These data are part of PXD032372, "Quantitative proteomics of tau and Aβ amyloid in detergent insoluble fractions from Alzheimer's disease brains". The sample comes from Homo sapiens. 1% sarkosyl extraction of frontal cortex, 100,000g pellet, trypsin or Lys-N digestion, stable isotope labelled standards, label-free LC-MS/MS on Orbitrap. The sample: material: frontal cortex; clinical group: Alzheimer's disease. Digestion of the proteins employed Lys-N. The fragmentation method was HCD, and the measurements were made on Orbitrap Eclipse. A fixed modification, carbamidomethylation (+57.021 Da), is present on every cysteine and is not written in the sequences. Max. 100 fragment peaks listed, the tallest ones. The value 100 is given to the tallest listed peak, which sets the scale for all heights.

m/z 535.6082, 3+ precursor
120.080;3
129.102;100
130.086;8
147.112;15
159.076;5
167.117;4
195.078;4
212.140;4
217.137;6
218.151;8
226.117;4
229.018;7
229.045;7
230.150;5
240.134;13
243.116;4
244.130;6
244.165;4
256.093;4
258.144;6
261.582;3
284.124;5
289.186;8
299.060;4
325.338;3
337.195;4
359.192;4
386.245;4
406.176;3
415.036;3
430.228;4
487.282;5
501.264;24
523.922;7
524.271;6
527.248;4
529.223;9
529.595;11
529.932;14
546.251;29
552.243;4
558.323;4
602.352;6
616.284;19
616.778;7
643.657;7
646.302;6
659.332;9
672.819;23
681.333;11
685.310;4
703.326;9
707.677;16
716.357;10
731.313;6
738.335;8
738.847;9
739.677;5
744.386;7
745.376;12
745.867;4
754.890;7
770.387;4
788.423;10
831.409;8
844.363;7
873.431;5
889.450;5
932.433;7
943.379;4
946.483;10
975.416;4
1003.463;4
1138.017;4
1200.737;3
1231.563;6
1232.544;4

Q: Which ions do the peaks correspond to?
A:
y2: 244.165
y5: 602.352
y6²⁺: 337.195
y7: 788.423
y8: 889.450
y9: 946.483
b2: 244.130
b5: 546.251
b6: 659.332
b7: 716.357
b9: 932.433
b10: 1003.463
b13²⁺: 681.333
b14²⁺: 745.376
b2-H2O: 226.117
b5-NH3: 529.223
b13-NH3²⁺: 672.819
p-NH3³⁺: 529.932
internal-TKE: 359.192
internal-ATKE: 430.228

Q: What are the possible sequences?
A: {"KDSSQLGTDATKEKP": 0.99}
Probable co-eluting peptide: KMLGGDEEKDPDAAK, charge 3, m/z 535.26; its peaks: y1 147.112, y2 218.151, y3 289.186, y5 501.264, y7 744.386, y8 873.431